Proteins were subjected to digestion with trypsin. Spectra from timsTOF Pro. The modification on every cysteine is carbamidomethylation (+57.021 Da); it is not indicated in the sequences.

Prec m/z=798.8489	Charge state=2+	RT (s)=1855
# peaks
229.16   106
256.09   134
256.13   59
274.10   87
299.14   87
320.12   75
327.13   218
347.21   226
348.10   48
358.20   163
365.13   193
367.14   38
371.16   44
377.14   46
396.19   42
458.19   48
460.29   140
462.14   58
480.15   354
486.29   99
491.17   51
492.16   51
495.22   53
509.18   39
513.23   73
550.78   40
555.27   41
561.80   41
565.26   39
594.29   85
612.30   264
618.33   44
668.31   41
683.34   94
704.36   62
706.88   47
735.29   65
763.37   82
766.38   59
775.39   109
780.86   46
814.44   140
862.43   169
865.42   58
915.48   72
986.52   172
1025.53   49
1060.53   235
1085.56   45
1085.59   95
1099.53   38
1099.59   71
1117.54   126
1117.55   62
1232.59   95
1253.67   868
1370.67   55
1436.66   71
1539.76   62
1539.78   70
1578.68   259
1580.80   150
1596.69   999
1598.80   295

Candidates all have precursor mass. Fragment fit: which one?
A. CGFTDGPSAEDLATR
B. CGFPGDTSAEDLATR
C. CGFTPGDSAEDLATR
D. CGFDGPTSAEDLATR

D (CGFDGPTSAEDLATR). Looking at matched b and y ions, we get 9 for A, 9 for B, 9 for C and 12 for D.

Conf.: very high
Peak annotations: 1596.69 = prec, 480.15 = b(4), 1060.53 = y(10), 347.21 = y(3), 365.13 = b(3), 862.43 = y(8), 460.29 = y(4), 775.39 = y(7), 1232.59 = y(12), 320.12 = internal GFD, 1436.66 = y(14), 735.29 = b(7), 704.36 = y(6), 1117.55 = y(11), 256.13 = internal GPT, 462.14 = b(4)-H2O, 1099.53 = y(11)-H2O